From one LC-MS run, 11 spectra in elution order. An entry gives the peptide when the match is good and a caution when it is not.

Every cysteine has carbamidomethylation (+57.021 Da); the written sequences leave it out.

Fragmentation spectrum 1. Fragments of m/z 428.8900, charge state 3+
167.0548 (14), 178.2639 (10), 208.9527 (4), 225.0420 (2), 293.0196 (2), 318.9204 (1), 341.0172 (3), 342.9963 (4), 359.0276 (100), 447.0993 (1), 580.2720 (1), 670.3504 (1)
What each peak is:
| m/z | ion |
|---|---|
| 580.2720 | y4 |
Best hit: SLTQFKEEFR (60%)

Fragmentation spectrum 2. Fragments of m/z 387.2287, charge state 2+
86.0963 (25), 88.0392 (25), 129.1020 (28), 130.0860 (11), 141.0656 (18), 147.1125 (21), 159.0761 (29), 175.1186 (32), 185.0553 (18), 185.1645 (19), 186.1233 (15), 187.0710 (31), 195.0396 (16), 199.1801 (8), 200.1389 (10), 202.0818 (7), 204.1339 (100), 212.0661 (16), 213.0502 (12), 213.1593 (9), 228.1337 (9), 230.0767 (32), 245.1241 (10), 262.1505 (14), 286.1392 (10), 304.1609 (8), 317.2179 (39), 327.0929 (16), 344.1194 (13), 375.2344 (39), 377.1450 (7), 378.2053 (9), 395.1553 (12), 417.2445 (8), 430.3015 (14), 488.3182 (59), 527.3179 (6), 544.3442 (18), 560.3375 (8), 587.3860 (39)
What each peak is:
| m/z | ion |
|---|---|
| 86.0963 | L/I immonium |
| 159.0761 | a2 |
| 175.1186 | y1 |
| 187.0710 | b2 |
| 245.1241 | y2-NH3 |
| 262.1505 | y2 |
| 286.1392 | b3 |
| 375.2344 | y3 |
| 488.3182 | y4 |
| 587.3860 | y5 |
Best hit: GEVLISR (80%)
Another precursor seems to contribute: DNNLLGK (2+), giving y1 147.1125, y2 204.1339, b2 230.0767, y3 317.2179, b3 344.1194, y4 430.3015, y5 544.3442

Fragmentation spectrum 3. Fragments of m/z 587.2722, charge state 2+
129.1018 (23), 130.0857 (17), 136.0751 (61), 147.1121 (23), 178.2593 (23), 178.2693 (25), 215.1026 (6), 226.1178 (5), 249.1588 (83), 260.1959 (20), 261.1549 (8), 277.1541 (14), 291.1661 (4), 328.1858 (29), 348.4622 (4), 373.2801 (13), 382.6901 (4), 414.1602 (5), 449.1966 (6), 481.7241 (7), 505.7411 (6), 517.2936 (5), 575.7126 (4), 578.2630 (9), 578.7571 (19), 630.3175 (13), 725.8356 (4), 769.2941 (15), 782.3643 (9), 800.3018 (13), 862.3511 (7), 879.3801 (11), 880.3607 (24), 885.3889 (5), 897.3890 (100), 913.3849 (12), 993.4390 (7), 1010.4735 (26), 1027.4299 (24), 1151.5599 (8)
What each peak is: none made
Best hit: unassigned

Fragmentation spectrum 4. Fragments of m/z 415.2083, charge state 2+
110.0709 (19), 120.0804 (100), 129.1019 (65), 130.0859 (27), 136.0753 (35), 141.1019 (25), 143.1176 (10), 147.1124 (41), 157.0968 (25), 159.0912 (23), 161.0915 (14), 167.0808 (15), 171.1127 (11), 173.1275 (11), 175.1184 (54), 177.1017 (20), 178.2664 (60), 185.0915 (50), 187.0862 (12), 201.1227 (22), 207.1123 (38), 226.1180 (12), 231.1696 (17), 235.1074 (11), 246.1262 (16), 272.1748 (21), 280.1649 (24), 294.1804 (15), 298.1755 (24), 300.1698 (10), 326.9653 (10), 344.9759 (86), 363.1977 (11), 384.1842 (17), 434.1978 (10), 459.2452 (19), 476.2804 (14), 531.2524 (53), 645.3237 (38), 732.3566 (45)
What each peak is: none made
Best hit: unassigned

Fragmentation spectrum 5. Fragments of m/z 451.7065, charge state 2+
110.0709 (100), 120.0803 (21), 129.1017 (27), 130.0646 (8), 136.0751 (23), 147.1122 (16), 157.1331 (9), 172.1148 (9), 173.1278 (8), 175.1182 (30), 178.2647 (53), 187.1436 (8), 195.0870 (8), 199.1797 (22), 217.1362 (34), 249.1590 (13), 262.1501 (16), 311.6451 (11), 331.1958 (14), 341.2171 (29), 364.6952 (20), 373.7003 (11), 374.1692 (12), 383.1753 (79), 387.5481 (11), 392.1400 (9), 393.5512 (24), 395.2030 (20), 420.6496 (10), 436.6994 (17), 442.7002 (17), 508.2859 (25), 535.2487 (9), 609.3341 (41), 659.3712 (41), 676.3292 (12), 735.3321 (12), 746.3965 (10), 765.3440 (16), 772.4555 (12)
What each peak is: none made
Best hit: no confident match

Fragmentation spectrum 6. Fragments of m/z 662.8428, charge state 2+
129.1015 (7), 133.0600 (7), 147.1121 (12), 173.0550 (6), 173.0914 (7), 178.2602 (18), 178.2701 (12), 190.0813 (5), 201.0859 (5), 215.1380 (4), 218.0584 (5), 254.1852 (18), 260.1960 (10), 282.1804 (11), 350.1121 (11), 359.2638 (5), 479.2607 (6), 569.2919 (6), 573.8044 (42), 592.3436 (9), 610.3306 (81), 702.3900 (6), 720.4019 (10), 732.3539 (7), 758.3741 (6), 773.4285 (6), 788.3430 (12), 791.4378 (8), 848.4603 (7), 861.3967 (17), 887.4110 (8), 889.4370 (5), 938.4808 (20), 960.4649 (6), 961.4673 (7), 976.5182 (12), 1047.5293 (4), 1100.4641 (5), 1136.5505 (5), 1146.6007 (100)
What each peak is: none made
Best hit: no reliable match

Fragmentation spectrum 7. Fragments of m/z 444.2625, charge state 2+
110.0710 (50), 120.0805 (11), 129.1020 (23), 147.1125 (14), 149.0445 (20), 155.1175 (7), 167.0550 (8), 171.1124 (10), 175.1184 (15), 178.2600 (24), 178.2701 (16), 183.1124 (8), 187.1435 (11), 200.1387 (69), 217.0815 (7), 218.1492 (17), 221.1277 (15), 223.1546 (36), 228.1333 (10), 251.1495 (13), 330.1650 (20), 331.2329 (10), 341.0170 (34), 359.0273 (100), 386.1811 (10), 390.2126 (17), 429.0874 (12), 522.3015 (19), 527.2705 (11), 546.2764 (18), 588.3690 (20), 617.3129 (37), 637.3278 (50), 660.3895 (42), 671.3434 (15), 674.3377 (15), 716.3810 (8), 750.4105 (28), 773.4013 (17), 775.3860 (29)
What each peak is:
| m/z | ion |
|---|---|
| 129.1020 | y1-H2O |
| 147.1125 | y1 |
| 588.3690 | y6 |
Best hit: EAVGGITIK (45%); alternatively NISEIIAK (20%)
More than one sequence is compatible with the scan.

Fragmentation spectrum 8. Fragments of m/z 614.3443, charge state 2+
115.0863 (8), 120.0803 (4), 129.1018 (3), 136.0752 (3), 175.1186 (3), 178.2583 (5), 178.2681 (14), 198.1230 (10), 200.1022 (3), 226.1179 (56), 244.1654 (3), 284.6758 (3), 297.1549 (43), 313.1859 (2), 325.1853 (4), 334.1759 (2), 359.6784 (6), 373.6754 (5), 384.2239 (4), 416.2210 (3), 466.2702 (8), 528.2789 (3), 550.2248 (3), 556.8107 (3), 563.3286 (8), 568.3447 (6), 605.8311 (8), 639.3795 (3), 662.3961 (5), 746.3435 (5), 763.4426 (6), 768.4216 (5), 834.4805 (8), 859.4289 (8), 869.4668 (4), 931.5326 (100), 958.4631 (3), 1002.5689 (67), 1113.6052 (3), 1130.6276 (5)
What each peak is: none made
Best hit: unknown

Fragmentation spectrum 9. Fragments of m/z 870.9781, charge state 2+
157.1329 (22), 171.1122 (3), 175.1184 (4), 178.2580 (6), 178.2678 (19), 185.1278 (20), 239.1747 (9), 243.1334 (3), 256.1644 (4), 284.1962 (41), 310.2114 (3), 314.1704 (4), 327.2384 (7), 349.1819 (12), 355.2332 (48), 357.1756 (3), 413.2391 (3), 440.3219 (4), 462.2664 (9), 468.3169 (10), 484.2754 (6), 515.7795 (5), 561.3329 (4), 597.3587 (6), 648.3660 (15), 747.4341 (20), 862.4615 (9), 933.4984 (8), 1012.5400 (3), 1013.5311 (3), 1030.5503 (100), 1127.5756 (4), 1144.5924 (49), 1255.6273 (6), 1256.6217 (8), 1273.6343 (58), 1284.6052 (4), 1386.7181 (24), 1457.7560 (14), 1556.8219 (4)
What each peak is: none made
Best hit: no peptide assigned

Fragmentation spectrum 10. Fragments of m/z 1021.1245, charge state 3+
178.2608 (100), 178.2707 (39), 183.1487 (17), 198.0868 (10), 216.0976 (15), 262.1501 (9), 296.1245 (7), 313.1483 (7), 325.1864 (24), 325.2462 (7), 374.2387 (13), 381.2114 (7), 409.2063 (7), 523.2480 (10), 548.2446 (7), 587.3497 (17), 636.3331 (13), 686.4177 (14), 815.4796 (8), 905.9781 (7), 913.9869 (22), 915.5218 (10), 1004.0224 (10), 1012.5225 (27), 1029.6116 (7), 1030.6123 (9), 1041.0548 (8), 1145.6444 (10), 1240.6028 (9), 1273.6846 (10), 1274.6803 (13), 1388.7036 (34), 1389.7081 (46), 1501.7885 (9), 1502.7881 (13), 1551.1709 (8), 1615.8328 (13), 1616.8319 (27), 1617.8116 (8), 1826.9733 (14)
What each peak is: none made
Best hit: unassigned
Some peaks fit a peptide that may have been co-isolated: QSPINIDEDLTQVNVNLK (2+), giving b2 216.0976, b3 313.1483, y3 374.2387, y5 587.3497, y6 686.4177, y8 915.5218

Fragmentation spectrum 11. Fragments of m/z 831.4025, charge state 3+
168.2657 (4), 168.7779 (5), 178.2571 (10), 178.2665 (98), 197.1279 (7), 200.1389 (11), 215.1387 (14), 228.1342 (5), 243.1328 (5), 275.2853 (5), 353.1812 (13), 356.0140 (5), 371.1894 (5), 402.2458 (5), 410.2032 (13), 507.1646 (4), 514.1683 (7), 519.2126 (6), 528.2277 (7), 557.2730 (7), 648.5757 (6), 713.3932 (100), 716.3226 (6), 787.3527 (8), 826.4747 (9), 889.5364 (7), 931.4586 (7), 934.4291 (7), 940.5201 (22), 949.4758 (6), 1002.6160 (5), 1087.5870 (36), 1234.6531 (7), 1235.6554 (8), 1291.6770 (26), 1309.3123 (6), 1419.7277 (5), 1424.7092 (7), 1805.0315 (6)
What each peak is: none made
Best hit: unidentified
Some peaks fit a peptide that may have been co-isolated: EIQGFFNIPVDNLR (2+), giving b2 243.1328, b3 371.1894, y3 402.2458, y6 713.3932, y7 826.4747, y8 940.5201, b8 949.4758, y9 1087.5870, y10 1234.6531, y11 1291.6770

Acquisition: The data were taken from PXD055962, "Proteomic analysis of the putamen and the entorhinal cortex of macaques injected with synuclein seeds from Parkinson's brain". Experimental condition: organism: Papio (baboon). Peptides were produced with trypsin as the protease. MS instrument: Orbitrap Fusion Lumos | fragmentation: HCD.